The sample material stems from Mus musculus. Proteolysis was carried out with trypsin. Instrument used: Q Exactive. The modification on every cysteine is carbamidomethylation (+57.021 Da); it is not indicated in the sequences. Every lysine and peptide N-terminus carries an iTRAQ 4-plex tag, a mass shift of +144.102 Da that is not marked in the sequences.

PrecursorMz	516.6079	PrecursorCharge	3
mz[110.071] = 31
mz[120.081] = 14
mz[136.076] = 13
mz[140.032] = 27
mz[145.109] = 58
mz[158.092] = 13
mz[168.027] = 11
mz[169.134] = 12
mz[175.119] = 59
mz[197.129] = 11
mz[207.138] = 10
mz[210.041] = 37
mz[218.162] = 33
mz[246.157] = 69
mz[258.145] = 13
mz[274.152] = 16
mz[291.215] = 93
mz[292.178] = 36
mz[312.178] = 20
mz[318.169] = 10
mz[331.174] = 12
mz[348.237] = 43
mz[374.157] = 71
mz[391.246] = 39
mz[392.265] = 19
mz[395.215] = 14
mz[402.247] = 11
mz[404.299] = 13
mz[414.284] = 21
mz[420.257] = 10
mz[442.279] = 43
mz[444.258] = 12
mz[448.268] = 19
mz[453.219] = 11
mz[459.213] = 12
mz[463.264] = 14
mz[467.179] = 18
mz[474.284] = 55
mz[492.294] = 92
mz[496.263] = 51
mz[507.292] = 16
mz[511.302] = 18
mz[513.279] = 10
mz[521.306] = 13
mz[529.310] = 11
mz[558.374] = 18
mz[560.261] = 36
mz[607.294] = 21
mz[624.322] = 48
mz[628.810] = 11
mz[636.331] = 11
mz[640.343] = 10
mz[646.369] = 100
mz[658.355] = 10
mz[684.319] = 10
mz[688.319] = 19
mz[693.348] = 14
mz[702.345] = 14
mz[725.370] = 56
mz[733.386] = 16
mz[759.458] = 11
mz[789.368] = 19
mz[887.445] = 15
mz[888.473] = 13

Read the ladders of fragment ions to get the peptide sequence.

The precursor has m/z 516.6079 and charge 3+, which gives a neutral mass of 1546.802 Da.

The y-ion series, read from the C-terminus, with a start of 19.018 (water plus a proton):
y1 175.119: +156.101 = R
y2 312.178: +137.059 = H
y3 459.213: +147.035 = M(+15.99)
y4 560.261: +101.048 = T
y5 688.319: +128.058 = Q
y6 789.368: +101.049 = T
MH+ minus the last y ion: 758.44 = an unassigned stretch

b ladder (N-terminus first), start = proton (1.007):
b1 292.178: +291.171 = F with the terminal +144.10
b2 391.246: +99.068 = V
b3 492.294: +101.048 = T
b5 646.369: +154.075 = a gap, perhaps G + P
b6 759.458: +113.089 = L/I

What the steps support is FVT<154.075>LTQTM[Oxidation]HR; they leave the rest open. L stands for leucine or isoleucine, which have the same mass.

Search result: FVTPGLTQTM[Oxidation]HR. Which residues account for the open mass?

154.075: PG, 154.074 by calculation
Whole peptide: calculated 1546.805 Da, measured 1546.802.

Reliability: high
Ions assigned: {"110.07": "immonium H", "120.08": "immonium F", "145.11": "cleaved tag", "158.09": "y1-NH3+", "175.12": "y1+", "292.18": "b1+", "312.18": "y2+", "391.25": "b2+", "395.22": "y3-CH4SO+", "459.21": "y3+", "474.28": "b3-H2O+", "492.29": "b3+", "496.26": "y4-CH4SO+", "560.26": "y4+", "624.32": "y5-CH4SO+", "646.37": "b5+", "688.32": "y5+", "725.37": "y6-CH4SO+", "759.46": "b6+", "789.37": "y6+"}